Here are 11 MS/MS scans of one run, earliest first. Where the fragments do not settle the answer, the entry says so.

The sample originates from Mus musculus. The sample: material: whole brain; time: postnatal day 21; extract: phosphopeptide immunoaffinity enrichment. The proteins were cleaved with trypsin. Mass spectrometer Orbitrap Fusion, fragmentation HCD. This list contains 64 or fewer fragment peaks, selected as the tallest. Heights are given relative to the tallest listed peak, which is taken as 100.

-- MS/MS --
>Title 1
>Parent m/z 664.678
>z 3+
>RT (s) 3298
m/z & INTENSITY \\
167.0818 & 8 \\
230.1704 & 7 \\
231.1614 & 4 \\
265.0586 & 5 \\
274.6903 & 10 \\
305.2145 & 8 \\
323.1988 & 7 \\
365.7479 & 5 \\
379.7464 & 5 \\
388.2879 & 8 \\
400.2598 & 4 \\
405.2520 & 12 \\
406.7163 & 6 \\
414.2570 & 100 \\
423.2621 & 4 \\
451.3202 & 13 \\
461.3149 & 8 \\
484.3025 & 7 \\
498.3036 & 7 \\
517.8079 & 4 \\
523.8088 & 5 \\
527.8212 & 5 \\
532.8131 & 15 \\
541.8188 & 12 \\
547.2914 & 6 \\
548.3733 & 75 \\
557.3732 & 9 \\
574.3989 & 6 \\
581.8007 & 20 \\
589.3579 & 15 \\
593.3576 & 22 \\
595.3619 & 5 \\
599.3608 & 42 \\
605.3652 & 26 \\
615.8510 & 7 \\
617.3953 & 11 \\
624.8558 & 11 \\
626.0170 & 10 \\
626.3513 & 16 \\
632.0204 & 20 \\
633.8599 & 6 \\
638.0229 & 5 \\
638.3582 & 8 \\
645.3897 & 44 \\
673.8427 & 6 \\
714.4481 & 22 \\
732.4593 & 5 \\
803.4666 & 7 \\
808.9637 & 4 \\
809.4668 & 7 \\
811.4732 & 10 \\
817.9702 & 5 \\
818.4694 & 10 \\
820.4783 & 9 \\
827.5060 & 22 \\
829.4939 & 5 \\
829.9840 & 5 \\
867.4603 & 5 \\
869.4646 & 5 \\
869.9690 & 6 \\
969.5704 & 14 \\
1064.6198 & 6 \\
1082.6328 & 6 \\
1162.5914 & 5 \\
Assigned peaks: 231.16 (b1^2+), 265.06 (internal-S[Phospho]P), 274.69 (y2^2+), 305.21 (intact tag), 379.75 (b4^2+), 406.72 (y4^2+), 414.26 (b5-H3PO4^2+), 451.32 (y1), 461.31 (b1), 498.30 (b7-H3PO4^2+), 541.82 (b8-H3PO4^2+), 547.29 (b7^2+), 548.37 (y2), 557.37 (b2-NH3), 574.40 (b2), 581.80 (b8-H2O^2+), 617.40 (y3-H3PO4), 632.02 (precursor-H3PO4^3+), 673.84 (b10-H3PO4^2+), 714.45 (y4-H3PO4), 827.51 (b5-H3PO4), 969.57 (y7-H3PO4), 1082.63 (b8-H3PO4), 1162.59 (b8-H2O)
First choice: [TMTpro]-RLPSS[Phospho]PASPS[Phospho]PK[TMTpro]
Probability: 0.85
Next best: [TMTpro]-RLPSS[Phospho]PAS[Phospho]PSPK[TMTpro] - 0.10
Bond coverage: 7 of 11
Protein's organism: Mus musculus

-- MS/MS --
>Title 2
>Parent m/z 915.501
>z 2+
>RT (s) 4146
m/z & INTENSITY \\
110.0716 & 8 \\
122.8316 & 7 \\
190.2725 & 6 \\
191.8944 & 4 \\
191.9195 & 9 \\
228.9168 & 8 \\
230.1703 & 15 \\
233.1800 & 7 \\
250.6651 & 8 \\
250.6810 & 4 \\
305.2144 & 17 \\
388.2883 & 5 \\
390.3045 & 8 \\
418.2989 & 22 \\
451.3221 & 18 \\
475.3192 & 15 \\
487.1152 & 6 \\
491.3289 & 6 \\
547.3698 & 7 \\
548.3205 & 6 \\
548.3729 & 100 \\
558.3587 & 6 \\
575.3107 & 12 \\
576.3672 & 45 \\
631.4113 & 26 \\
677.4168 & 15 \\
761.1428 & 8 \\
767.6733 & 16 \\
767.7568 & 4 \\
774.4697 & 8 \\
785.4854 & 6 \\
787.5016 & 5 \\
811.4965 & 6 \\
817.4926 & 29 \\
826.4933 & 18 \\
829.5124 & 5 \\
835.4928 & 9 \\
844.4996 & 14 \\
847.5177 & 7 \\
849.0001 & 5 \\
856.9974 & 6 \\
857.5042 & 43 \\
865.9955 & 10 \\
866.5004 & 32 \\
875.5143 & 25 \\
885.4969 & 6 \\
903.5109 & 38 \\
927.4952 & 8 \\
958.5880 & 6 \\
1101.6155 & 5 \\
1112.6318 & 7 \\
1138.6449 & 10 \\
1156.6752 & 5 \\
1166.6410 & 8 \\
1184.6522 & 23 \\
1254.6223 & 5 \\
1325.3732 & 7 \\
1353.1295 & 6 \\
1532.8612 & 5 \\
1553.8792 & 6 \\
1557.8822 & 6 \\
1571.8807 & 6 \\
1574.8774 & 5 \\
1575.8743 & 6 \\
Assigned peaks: 305.21 (intact tag), 390.30 (a1), 418.30 (b1), 451.32 (y1), 475.32 (b2), 548.37 (y2), 558.36 (b3-H2O), 576.37 (b3), 631.41 (y3-H3PO4), 774.47 (b5), 829.51 (y5-H3PO4), 866.50 (precursor-H3PO4^2+), 875.51 (a6), 885.50 (b6-H2O), 903.51 (b6), 927.50 (y5), 1101.62 (b8), 1184.65 (b9-H3PO4), 1254.62 (y8)
First choice: [TMTpro]-LGTPTEPTT[Phospho]PK[TMTpro]
Probability: 0.99
Bond coverage: 8 of 10
Protein's organism: Mus musculus

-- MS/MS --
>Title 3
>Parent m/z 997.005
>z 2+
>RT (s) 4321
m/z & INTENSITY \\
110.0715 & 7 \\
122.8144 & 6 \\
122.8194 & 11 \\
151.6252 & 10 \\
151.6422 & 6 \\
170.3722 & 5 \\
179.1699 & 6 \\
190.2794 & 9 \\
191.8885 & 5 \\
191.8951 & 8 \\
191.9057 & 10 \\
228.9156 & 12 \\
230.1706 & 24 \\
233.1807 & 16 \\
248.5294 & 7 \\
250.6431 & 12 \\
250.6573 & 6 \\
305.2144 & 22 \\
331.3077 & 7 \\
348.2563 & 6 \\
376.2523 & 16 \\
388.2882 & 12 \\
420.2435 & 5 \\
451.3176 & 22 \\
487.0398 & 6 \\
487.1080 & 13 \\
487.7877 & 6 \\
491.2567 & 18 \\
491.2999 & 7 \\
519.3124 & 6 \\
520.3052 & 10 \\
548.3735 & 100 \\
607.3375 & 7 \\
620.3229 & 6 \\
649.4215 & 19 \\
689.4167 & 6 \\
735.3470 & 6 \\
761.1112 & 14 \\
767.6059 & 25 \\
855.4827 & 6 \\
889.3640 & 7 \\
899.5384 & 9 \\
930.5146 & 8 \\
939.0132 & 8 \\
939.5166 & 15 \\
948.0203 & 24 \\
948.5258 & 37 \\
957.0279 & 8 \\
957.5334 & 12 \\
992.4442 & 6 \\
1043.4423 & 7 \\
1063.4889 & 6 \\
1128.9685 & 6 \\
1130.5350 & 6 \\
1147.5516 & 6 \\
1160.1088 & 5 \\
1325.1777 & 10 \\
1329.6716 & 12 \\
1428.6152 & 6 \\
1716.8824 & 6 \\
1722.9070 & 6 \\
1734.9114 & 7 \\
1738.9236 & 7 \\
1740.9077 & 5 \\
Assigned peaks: 305.21 (intact tag), 348.26 (a1), 376.25 (b1), 451.32 (y1), 520.31 (b3), 548.37 (y2), 607.34 (b4), 649.42 (y3), 889.36 (b6), 948.02 (precursor-H3PO4^2+), 948.53 (precursor-H3PO4^2+ 13C), 1147.55 (b9-H3PO4), 1428.62 (b11-NH3)
First choice: [TMTpro]-AGSSS[Phospho]DLENVTPK[TMTpro]
Probability: 0.95
Next best: [TMTpro]-AGSS[Phospho]SDLENVTPK[TMTpro] - 0.05
Bond coverage: 7 of 12
Protein's organism: Mus musculus

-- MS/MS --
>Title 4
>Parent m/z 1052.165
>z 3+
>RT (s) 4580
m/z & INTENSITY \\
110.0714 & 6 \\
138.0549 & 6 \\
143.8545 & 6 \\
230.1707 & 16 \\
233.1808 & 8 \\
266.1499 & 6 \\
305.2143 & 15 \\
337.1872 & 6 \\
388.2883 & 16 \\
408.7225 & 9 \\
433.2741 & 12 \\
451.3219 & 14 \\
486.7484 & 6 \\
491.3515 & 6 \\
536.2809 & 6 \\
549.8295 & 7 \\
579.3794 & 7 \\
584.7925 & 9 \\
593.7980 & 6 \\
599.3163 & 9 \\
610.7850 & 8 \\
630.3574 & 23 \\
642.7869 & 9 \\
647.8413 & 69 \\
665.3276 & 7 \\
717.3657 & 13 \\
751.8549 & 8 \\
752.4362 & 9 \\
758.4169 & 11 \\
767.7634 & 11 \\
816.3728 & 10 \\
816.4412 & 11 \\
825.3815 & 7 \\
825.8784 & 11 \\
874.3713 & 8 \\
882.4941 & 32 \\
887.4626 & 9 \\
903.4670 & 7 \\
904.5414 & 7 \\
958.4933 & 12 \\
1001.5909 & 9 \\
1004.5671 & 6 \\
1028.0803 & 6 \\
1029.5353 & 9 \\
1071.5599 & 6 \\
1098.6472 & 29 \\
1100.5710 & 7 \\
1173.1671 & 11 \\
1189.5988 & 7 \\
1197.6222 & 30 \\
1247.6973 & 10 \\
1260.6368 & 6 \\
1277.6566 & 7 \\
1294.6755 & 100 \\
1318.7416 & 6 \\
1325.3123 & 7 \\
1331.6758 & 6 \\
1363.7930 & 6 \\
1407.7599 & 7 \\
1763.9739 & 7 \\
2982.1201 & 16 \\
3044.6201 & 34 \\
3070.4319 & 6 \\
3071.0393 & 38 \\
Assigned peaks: 110.07 (immonium H), 266.15 (internal-PPA), 305.21 (intact tag), 337.19 (internal-PPAA), 408.72 (b4^2+), 433.27 (b1), 486.75 (b6-H3PO4^2+), 536.28 (b7-H3PO4^2+), 593.80 (b8-H3PO4^2+), 599.32 (y12^2+), 630.36 (y6), 642.79 (b8^2+), 647.84 (y13^2+), 717.37 (b3), 752.44 (b4-CH4SO), 758.42 (y7), 816.44 (b4), 825.38 (b12-H3PO4^2+), 825.88 (b12-H3PO4^2+ 13C), 874.37 (b12^2+), 887.46 (y8), 903.47 (b5), 958.49 (y9), 1029.54 (y10), 1071.56 (b7-H3PO4), 1100.57 (y11), 1197.62 (y12), 1277.66 (y13-NH3), 1294.68 (y13), 1407.76 (y14)
First choice: [TMTpro]-QM[Oxidation]HVSS[Phospho]VDYGNELPPAAAEQPTSIGR
Probability: 0.90
Next best: [TMTpro]-QM[Oxidation]HVS[Phospho]SVDYGNELPPAAAEQPTSIGR - 0.05
Bond coverage: 14 of 25
Protein's organism: Mus musculus

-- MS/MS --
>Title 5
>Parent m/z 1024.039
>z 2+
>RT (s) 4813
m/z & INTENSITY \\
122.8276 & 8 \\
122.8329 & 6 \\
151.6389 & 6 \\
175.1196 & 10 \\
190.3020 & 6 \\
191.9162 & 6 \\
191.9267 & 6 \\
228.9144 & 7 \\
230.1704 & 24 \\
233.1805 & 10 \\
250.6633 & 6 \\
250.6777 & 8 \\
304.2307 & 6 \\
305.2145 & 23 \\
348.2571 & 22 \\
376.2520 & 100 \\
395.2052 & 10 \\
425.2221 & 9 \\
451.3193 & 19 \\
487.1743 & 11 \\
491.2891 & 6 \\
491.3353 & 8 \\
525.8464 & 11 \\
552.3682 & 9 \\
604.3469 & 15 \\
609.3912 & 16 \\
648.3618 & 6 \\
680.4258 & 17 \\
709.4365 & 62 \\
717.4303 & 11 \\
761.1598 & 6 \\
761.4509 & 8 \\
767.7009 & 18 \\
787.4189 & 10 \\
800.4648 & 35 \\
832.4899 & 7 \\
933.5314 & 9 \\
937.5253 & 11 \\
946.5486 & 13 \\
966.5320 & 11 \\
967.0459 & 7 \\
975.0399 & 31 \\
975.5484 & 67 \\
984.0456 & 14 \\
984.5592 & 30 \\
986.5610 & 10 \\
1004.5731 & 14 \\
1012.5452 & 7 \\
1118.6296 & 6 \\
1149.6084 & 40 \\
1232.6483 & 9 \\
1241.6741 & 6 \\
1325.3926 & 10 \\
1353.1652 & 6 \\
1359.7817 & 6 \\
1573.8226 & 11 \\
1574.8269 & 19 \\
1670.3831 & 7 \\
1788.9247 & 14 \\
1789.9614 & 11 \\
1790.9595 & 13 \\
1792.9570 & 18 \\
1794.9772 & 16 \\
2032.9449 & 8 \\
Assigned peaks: 305.21 (intact tag), 348.26 (a1), 376.25 (b1), 451.32 (y1), 552.37 (y2), 604.35 (b3), 609.39 (y3), 680.43 (y4), 717.43 (b4), 787.42 (y12-H3PO4^2+), 800.46 (b5-H3PO4), 937.53 (y6), 975.04 (precursor-H3PO4^2+), 975.55 (precursor-H3PO4^2+ 13C), 1012.55 (b7-H3PO4), 1149.61 (y8), 1232.65 (y9-H3PO4), 1573.82 (y12-H3PO4), 1574.83 (y12-H3PO4 13C)
First choice: [TMTpro]-APMLT[Phospho]PDQEAGTK[TMTpro]
Probability: 0.90
Bond coverage: 9 of 12
Protein's organism: Mus musculus

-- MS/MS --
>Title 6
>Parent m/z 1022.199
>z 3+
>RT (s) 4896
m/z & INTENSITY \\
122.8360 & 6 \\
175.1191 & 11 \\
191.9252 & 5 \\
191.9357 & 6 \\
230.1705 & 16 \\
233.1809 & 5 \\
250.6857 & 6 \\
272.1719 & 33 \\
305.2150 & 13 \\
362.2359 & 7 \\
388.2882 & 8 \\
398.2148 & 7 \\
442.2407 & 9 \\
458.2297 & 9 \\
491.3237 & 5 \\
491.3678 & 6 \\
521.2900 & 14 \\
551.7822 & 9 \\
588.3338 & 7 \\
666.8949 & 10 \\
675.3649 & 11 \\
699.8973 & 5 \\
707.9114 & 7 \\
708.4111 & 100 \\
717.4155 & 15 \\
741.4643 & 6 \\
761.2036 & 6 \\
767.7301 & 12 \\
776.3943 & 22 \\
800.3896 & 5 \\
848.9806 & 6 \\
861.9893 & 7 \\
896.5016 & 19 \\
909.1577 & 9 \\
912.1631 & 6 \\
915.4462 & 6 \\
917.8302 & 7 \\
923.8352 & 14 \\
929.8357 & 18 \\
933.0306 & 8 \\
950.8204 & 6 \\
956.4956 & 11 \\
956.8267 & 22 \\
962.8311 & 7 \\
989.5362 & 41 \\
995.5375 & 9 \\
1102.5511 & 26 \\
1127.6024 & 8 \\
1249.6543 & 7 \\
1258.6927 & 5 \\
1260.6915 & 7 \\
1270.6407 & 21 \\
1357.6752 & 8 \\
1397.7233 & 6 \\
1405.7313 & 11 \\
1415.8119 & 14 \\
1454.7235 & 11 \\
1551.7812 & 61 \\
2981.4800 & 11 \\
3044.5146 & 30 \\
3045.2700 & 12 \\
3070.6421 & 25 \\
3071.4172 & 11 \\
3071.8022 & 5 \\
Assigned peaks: 175.12 (y1), 305.22 (intact tag), 362.24 (b1), 551.78 (y9^2+), 588.33 (b3), 666.89 (b7^2+), 675.36 (b4), 708.41 (b8-H3PO4^2+), 776.39 (y14^2+), 848.98 (b11-H3PO4^2+), 933.03 (b13-H3PO4^2+), 989.54 (precursor-H3PO4^3+), 1102.55 (y9), 1270.64 (y11), 1357.68 (y12), 1415.81 (b8-H3PO4), 1454.72 (y13), 1551.78 (y14)
First choice: [TMTpro]-GPESPQK[TMTpro]T[Phospho]PPSPAPPSFEEQLR
Probability: 0.90
Bond coverage: 10 of 21
Protein's organism: Mus musculus

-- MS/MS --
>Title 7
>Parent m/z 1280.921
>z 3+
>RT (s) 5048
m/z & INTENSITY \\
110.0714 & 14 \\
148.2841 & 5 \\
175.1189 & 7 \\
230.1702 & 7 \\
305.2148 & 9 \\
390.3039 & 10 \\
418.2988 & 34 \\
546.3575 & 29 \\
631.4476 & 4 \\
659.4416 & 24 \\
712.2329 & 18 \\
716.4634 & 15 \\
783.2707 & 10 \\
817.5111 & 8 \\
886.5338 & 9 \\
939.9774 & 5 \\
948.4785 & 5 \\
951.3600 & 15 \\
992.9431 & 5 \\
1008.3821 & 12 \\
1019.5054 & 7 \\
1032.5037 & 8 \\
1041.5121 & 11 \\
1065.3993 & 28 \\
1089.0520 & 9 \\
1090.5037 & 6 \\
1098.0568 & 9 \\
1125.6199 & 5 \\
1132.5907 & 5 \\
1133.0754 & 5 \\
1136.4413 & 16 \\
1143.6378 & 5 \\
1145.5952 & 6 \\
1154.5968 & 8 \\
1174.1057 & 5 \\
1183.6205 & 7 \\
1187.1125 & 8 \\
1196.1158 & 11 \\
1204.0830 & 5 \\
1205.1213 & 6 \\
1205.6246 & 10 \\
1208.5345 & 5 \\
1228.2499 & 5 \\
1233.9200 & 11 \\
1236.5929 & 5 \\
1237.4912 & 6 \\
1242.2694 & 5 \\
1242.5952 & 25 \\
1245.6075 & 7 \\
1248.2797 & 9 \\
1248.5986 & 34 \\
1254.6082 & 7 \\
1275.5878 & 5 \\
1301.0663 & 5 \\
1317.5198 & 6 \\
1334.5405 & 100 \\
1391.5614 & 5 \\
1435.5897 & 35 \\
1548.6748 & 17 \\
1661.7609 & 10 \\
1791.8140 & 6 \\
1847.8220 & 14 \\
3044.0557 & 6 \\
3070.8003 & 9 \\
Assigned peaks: 110.07 (immonium H), 175.12 (y1), 305.21 (intact tag), 390.30 (a1), 418.30 (b1), 546.36 (b2), 631.45 (a3), 659.44 (b3), 712.23 (y5), 716.46 (b4), 783.27 (y6), 817.51 (b5), 886.53 (b6-H3PO4), 948.48 (b16-H3PO4^2+), 951.36 (y8), 992.94 (y19^2+), 1008.38 (y9), 1041.51 (b18-H3PO4^2+), 1065.40 (y10), 1090.50 (b18^2+), 1098.06 (b19-H3PO4^2+), 1136.44 (y11), 1143.64 (b8-H3PO4), 1154.60 (b20-H3PO4^2+), 1205.12 (b21-H3PO4^2+), 1205.62 (b21-H3PO4^2+ 13C), 1237.49 (y12), 1245.61 (b21-NH3^2+), 1317.52 (y13-NH3), 1334.54 (y13), 1435.59 (y14), 1548.67 (y15), 1661.76 (y16), 1847.82 (y18)
First choice: [TMTpro]-LQLGTS[Phospho]QEGQGQTGSHGELLTPTAGGPAAGC[Carbamidomethyl]C[Carbamidomethyl]C[Carbamidomethyl]R
Probability: 0.95
Bond coverage: 19 of 33
Protein's organism: Mus musculus

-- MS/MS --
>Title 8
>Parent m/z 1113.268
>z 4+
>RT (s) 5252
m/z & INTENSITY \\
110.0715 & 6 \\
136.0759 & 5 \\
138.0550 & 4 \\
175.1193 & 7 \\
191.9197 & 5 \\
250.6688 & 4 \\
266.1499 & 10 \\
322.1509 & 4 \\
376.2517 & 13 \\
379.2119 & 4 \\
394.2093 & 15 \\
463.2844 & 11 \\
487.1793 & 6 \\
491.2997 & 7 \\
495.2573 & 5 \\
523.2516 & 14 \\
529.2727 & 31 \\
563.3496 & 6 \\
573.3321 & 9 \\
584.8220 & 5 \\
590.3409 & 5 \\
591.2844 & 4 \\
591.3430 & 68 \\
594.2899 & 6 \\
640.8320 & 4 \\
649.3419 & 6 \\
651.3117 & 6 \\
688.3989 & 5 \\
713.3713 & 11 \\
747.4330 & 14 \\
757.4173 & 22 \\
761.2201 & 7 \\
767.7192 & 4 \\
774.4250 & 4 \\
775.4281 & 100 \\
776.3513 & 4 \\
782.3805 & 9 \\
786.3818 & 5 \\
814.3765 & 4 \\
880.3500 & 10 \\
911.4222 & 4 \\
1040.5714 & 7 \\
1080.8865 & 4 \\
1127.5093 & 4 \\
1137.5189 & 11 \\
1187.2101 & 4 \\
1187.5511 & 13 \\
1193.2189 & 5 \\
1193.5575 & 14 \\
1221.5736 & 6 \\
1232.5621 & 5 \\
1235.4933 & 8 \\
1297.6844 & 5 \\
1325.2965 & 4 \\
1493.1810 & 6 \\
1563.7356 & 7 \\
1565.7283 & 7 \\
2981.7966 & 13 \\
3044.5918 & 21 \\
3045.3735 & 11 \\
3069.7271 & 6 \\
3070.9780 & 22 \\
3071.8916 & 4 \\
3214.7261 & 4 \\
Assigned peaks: 110.07 (immonium H), 136.08 (immonium Y), 175.12 (y1), 266.15 (internal-PPA), 322.15 (internal-HPS), 376.25 (b1), 394.21 (internal-PPAQ), 463.28 (b2), 523.25 (internal-PPAQE), 529.27 (y4), 563.35 (a3), 573.33 (b3-H2O), 591.34 (b3), 594.29 (internal-PPAQEA), 688.40 (b4), 747.43 (a5), 757.42 (b5-H2O), 775.43 (b5), 782.38 (y7-H3PO4), 880.35 (y7), 911.42 (y8-H3PO4), 1040.57 (b8), 1137.52 (y10-H3PO4), 1235.49 (y10), 1297.68 (b10), 1563.74 (y14-H3PO4)
First choice: [TMTpro]-ASQPSPPAQEAGYSTLAQSYTPDHPSELPEEPSS[Phospho]PQER
Probability: 0.75
Next best: [TMTpro]-ASQPSPPAQEAGYSTLAQSYTPDHPSELPEEPS[Phospho]SPQER - 0.15
Protein's organism: Mus musculus

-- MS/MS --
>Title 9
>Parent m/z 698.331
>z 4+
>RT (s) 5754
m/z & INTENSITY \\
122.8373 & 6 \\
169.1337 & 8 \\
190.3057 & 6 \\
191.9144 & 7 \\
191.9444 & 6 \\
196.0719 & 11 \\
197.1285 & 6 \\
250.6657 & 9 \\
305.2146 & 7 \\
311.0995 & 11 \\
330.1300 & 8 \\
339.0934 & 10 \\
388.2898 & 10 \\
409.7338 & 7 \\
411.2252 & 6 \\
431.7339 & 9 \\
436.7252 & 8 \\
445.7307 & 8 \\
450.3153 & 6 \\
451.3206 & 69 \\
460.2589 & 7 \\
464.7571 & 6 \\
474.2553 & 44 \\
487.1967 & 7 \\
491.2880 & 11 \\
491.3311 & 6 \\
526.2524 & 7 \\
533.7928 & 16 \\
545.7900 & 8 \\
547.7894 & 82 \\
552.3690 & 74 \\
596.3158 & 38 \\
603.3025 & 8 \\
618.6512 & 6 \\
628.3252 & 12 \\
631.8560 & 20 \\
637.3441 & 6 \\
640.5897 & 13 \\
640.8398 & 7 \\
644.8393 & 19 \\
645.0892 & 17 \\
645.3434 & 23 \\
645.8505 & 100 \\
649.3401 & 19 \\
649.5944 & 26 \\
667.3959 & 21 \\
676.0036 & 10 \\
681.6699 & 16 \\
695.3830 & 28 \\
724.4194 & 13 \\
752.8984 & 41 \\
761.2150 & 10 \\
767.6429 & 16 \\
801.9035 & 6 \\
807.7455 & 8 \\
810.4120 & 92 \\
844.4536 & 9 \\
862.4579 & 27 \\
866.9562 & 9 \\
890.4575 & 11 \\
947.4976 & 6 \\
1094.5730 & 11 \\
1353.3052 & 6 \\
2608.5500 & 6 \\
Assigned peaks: 169.13 (internal-PV-CO), 197.13 (internal-PV), 250.67 (b2-H2O^2+), 305.21 (intact tag), 330.13 (internal-VDD), 409.73 (b4^2+), 411.23 (internal-PVVD), 451.32 (y1), 474.26 (b5^2+), 487.20 (internal-GHYE), 526.25 (internal-PVVDD), 547.79 (b6^2+), 552.37 (y2), 596.32 (b7^2+), 645.85 (b8^2+), 667.40 (y3), 695.38 (b9^2+), 724.42 (y4), 752.90 (b10^2+), 801.90 (b11-NH3^2+), 810.41 (b11^2+), 866.96 (b12^2+), 947.50 (b5), 1094.57 (b6)
First choice: [TMTpro]-RGHYEFPVVDDLS[Phospho]S[Phospho]GDTK[TMTpro]
Probability: 0.99
Bond coverage: 13 of 17

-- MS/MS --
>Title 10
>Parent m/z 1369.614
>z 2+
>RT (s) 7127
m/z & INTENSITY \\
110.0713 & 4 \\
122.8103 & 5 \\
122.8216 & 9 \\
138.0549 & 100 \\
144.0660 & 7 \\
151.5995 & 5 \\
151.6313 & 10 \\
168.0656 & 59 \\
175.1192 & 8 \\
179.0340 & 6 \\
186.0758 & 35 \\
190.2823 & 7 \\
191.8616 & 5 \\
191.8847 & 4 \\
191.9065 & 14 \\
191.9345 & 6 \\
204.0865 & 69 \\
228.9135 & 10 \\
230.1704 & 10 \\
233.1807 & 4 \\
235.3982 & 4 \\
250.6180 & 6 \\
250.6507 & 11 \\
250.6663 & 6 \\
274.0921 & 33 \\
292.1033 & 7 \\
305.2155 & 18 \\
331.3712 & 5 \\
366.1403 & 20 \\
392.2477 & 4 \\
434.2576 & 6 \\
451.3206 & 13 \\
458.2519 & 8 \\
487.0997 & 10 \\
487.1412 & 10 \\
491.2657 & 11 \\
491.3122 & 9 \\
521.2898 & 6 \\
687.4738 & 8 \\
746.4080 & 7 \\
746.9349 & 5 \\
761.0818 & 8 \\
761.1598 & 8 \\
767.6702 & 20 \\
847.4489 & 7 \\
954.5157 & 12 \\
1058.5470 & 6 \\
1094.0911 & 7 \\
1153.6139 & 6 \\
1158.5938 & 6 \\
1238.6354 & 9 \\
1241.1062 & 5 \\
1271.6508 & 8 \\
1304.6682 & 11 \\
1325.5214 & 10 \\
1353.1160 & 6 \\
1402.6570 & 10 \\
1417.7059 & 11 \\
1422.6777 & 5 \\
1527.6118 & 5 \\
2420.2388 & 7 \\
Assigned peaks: 175.12 (y1), 305.22 (intact tag), 434.26 (b1), 458.25 (y3), 521.29 (b2), 746.41 (b5), 847.45 (b6), 954.52 (y9), 1058.55 (b8), 1238.64 (b10-H3PO4), 1304.67 (y13-H3PO4), 1402.66 (y13)
First choice: [TMTpro]-ESPAGTPNPT[Phospho]PPSS[Phospho]PSVGGVPWR
Probability: 0.75
Next best: [TMTpro]-ESPAGTPNPT[Phospho]PPS[Phospho]SPSVGGVPWR - 0.15
Protein's organism: Mus musculus

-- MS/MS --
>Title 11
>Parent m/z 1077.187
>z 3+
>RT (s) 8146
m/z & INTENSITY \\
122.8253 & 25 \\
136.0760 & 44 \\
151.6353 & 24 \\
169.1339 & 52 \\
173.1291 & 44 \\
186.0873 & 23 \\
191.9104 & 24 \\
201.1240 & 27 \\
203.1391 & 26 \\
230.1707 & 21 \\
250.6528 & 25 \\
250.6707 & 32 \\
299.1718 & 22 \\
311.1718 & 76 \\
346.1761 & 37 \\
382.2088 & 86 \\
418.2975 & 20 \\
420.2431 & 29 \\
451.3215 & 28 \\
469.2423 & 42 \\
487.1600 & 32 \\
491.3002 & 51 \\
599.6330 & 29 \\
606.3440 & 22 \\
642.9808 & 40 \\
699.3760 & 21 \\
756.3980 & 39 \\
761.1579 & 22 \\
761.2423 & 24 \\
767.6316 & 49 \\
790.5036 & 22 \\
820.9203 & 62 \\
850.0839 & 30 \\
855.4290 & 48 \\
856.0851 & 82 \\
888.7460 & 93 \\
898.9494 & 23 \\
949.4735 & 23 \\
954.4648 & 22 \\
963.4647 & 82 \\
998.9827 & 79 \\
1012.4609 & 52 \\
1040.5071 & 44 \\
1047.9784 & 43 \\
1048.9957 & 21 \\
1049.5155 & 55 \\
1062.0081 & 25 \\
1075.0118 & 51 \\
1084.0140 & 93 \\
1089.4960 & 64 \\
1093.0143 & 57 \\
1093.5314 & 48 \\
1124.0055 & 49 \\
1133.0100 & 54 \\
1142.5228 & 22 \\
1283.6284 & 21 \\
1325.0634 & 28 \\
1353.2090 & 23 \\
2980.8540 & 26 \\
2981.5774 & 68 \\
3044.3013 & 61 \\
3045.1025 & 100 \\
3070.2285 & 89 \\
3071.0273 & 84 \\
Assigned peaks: 136.08 (immonium Y), 203.14 (y2), 299.17 (internal-NAI), 311.17 (internal-PVN), 382.21 (internal-PVNA), 420.24 (b1), 491.30 (b3^2+), 606.34 (b5^2+), 699.38 (b7^2+), 756.40 (b8^2+), 820.92 (b9^2+), 855.43 (b10-H3PO4^2+), 898.95 (b11-H3PO4^2+), 963.46 (b12-H3PO4^2+), 998.98 (b13-H3PO4^2+), 1012.46 (b12^2+), 1047.98 (b13^2+), 1049.52 (b14-H3PO4^2+), 1089.50 (b14-H2O^2+), 1133.01 (b15-H2O^2+), 1283.63 (b19-H3PO4^2+)
First choice: [TMTpro]-DK[TMTpro]EETEGNES[Phospho]SEATSPVNAIYSLA
Probability: 0.90
Next best: [TMTpro]-DK[TMTpro]EETEGNESS[Phospho]EATSPVNAIYSLA - 0.05
Bond coverage: 9 of 23
Protein's organism: Mus musculus